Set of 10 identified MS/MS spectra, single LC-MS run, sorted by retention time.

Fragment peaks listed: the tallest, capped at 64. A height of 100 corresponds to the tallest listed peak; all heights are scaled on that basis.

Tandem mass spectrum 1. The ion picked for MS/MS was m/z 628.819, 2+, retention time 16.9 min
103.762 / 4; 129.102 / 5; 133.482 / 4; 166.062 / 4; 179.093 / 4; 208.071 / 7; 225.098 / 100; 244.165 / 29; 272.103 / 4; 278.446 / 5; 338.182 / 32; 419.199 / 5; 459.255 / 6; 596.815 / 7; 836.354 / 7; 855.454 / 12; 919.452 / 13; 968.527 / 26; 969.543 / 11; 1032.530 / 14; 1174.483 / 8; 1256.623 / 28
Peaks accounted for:
244.165: y2
459.255: y4
919.452: y8
1032.530: y9
225.098: b2
338.182: b3
129.102: y1-H2O
855.454: y8-CH4SO
596.815: precursor-CH4SO++
1256.623: precursor
Possible sequences: {"SHIEM(+15.99)LASQPK": "90%"}
Molecular formula: C53H89N15O18S; Bonds covered: 4 of 10; From protein: PiggyBac transposable element-derived protein domain-containing protein (GSPATT00012475001, A0D1N4); Stretches of unproven order: S1-H2, E4-A7, S8-Q9, P10-K11

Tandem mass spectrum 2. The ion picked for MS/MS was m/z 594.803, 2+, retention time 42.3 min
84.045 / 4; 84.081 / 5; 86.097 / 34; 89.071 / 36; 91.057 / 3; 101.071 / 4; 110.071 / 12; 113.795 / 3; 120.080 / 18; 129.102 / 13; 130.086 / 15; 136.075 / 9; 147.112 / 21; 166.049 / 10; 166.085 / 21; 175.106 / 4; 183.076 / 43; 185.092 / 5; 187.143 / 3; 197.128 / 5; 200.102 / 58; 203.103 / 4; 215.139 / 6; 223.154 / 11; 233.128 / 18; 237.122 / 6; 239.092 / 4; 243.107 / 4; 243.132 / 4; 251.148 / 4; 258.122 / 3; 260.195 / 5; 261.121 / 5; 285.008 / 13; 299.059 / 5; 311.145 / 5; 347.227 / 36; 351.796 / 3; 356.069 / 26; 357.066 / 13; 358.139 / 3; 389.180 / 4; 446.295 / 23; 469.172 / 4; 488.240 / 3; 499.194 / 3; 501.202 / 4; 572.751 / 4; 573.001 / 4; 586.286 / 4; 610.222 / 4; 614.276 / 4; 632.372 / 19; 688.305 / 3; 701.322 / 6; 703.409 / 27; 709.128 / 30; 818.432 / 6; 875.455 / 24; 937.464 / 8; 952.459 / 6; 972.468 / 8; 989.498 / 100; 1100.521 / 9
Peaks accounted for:
147.112: y1
260.195: y2
347.227: y3
446.295: y4
632.372: y5
703.409: y6
818.432: y7
875.455: y8
989.498: y9
200.102: b2
129.102: y1-H2O
130.086: y1-NH3
972.468: y9-NH3
1100.521: y10-NH3
183.076: b2-NH3
586.286: precursor-NH3++
243.107: int(QN)
258.122: int(AW)
84.045: Q-NH3 immonium
84.081: K-NH3 immonium
86.097: L/I immonium
101.071: Q immonium
Possible sequences: {"AQNGDAWVSLK": "99%"}
Molecular formula: C52H81N15O17; Bonds covered: 9 of 10; Stretches of unproven order: A1-Q2

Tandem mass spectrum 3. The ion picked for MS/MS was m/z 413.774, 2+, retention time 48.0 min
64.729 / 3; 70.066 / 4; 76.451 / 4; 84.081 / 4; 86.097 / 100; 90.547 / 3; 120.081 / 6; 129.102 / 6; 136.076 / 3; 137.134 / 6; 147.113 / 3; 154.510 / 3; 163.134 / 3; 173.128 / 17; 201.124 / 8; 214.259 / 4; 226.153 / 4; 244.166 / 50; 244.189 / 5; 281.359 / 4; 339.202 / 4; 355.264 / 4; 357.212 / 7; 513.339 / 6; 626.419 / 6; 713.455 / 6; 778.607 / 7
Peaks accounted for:
147.113: y1
244.166: y2
513.339: y5
626.419: y6
713.455: y7
201.124: b2
129.102: y1-H2O
226.153: y2-H2O
173.128: a2
357.212: int(SIVG)
70.066: P immonium
84.081: K-NH3 immonium
86.097: L/I immonium
Possible sequences: {"ISIVGIPK": "98%"}
Molecular formula: C39H71N9O10; Bonds covered: 5 of 7; Stretches of unproven order: V4-I6

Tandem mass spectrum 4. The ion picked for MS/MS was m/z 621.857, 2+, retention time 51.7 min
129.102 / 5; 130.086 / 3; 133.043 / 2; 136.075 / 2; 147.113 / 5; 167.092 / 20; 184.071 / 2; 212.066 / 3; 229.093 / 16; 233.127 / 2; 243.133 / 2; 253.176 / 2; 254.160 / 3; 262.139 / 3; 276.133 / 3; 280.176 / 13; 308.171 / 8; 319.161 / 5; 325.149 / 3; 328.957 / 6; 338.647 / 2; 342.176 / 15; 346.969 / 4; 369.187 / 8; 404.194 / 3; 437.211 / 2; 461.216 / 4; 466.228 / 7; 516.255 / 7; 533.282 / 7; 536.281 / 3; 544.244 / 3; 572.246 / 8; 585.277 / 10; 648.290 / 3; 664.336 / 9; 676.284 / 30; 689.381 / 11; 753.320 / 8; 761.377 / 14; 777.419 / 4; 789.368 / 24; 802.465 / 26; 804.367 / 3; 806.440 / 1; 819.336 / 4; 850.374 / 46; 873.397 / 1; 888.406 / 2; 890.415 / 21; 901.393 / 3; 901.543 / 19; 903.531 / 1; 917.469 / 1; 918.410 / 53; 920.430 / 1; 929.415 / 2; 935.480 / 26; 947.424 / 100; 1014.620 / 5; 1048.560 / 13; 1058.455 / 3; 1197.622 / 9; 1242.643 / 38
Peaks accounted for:
147.113: y1
689.381: y6
802.465: y7
1014.620: y9
229.093: b2
342.176: b3
129.102: y1-H2O
130.086: y1-NH3
212.066: b2-NH3
325.149: b3-NH3
Possible sequences: {"NNLVITNVDIK": "98%"}
Molecular formula: C54H95N15O18; Bonds covered: 5 of 10; Stretches of unproven order: T6-I10

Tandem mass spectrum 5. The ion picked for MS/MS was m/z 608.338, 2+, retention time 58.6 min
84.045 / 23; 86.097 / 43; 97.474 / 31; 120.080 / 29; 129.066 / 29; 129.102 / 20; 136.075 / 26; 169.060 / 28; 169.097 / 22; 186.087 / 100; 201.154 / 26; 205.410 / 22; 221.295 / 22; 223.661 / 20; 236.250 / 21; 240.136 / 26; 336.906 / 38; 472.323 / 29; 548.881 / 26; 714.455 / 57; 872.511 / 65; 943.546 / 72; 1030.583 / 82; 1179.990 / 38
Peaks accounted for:
472.323: y4
714.455: y6
872.511: y8
943.546: y9
1030.583: y10
186.087: b2
169.060: b2-NH3
84.045: E-H2O immonium
86.097: L/I immonium
Possible sequences: {"GQSASALEAILR": "90%"}
Molecular formula: C51H90N16O18; Bonds covered: 5 of 11; From protein: 40S ribosomal protein S21 (GSPATT00016116001, A0C1X5); Stretches of unproven order: G1-Q2, S5-A6, L7-E8, A9-R12

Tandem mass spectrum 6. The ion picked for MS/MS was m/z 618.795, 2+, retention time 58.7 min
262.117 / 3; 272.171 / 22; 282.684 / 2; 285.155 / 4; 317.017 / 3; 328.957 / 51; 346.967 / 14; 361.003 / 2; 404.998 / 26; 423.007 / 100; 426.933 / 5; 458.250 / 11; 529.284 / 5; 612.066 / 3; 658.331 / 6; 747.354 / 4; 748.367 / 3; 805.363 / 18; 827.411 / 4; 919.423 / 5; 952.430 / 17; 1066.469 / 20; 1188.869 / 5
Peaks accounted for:
272.171: y2
458.250: y3
529.284: y4
658.331: y5
805.363: y6
952.430: y7
1066.469: y8
285.155: b3
Possible sequences: {"GINFM(+15.99)EAWPR": "99%"}
Molecular formula: C56H81N15O15S; Bonds covered: 7 of 9; From protein: BDBT FKBP like N-terminal domain-containing protein (GSPATT00002579001, A0DQ62); Stretches of unproven order: G1-I2, P9-R10

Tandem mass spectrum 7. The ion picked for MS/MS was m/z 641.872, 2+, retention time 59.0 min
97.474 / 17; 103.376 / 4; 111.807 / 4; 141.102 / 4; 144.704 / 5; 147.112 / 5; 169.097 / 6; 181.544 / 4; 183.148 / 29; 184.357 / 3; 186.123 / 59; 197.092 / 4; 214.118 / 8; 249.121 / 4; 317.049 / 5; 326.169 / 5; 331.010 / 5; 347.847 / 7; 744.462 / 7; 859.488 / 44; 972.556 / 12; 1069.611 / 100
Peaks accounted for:
147.112: y1
744.462: y7
859.488: y8
972.556: y9
1069.611: y10
214.118: b2
197.092: b2-NH3
186.123: a2
326.169: int(PID)
Possible sequences: {"NVPIDLNGTVLK": "90%"}
Molecular formula: C57H99N15O18; Bonds covered: 5 of 11; From protein: Ubiquitin carboxyl-terminal hydrolase (GSPATT00025685001, A0ECD1); Stretches of unproven order: N1-V2, L6-L11

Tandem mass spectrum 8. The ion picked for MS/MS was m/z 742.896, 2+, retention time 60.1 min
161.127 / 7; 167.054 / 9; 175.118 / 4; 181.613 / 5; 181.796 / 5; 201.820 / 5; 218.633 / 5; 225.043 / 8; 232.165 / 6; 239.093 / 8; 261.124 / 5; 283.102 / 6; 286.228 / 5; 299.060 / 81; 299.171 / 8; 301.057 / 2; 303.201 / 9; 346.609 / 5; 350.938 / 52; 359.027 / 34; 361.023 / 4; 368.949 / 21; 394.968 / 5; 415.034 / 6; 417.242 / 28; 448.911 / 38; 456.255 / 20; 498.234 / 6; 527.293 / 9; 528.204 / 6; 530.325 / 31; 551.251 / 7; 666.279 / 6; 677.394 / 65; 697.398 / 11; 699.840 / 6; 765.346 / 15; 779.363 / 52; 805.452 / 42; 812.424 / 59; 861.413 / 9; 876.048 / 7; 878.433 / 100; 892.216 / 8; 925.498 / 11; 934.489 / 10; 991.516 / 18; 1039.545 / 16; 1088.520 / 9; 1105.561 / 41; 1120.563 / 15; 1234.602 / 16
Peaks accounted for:
175.118: y1
456.255: y4
527.293: y5
697.398: y7
812.424: y8
925.498: y9
1039.545: y10
299.171: b3
Possible sequences: {"LGQFNLDGIAPSPR": "90%"}
Molecular formula: C66H105N19O20; Bonds covered: 8 of 13; From protein: Chromosome undetermined scaffold_33, whole genome shotgun sequence (Hsp70Pt01, Q3SD87); Stretches of unproven order: L1-Q3, G8-I9, P11-P13

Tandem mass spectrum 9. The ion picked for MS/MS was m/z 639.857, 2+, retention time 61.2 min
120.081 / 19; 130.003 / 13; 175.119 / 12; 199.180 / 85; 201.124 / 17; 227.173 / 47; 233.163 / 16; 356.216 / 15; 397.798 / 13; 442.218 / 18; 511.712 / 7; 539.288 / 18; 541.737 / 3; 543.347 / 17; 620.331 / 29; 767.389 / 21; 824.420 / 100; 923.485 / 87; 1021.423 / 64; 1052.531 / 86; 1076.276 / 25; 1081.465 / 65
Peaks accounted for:
175.119: y1
620.331: y6
824.420: y8
923.485: y9
1052.531: y10
227.173: b2
356.216: b3
199.180: a2
201.124: int(SL)
120.081: F immonium
Possible sequences: {"LIEVGFSSLSAR": "90%"}
Molecular formula: C57H95N15O18; Bonds covered: 5 of 11; Stretches of unproven order: G5-F6, S7-A11

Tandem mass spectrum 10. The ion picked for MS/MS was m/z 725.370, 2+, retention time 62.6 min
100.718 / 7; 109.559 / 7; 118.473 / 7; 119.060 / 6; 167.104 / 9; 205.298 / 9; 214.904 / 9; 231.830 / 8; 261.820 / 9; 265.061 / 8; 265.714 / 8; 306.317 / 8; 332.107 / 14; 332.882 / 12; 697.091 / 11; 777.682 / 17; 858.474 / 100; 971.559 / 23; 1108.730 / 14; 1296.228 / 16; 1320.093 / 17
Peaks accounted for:
858.474: y7
971.559: y8
332.107: b3
Possible sequences: {"TDDFISLQQLNR": "90%"}
Molecular formula: C62H100N18O22; Bonds covered: 3 of 11; Stretches of unproven order: T1-D3, S6-R12

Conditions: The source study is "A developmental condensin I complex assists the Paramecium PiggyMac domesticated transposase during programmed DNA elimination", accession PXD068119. Taxonomy: Paramecium tetraurelia. Protease used: trypsin. Instrument for these spectra: timsTOF Pro 2.